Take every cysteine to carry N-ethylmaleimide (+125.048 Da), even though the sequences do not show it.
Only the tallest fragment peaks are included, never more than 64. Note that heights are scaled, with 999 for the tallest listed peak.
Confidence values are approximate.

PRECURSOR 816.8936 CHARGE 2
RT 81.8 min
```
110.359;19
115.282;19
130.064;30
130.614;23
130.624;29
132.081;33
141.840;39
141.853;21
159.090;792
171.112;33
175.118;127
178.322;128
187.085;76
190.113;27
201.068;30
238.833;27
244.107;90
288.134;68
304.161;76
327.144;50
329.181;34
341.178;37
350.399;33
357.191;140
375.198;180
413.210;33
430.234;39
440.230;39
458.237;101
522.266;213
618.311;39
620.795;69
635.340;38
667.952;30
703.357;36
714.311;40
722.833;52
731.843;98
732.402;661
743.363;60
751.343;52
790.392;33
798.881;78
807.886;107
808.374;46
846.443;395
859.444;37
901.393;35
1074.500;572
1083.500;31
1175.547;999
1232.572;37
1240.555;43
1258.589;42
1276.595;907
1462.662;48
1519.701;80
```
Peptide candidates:
1. LGWTTCNPIFAER - near certain
Modifications: only the fixed ones; Chemical formula: C74H109N19O21S; Theoretical neutral mass: 1631.7766 Da; Precursor error: -2.4 ppm; Intensity explained: 82%; Order not shown by the fragments: P8-I9
Fragment assignments: 175.118 = y1; 304.161 = y2; 375.198 = y3; 522.266 = y4; 732.402 = y6; 846.443 = y7; 1074.500 = y8; 1175.547 = y9; 1276.595 = y10; 1462.662 = y11; 731.843 = y11^2; 1519.701 = y12; 171.112 = b2; 357.191 = b3; 458.237 = b4; 1258.589 = b10; 722.833 = y11-H2O^2; 751.343 = y12-H2O^2; 440.230 = b4-H2O; 807.886 = prec-H2O^2; 808.374 = prec-NH3^2; 244.107 = int GW; 288.134 = int WT; 159.090 = immonium W

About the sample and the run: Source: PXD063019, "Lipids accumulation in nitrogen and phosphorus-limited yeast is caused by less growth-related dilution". Species in the dataset: Yarrowia lipolytica and Rhodotorula toruloides. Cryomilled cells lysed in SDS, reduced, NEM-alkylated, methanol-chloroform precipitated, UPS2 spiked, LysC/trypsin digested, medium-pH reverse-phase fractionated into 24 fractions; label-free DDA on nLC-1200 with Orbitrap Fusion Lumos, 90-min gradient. Peptides were produced with trypsin as the protease. The data were collected using HCD fragmentation.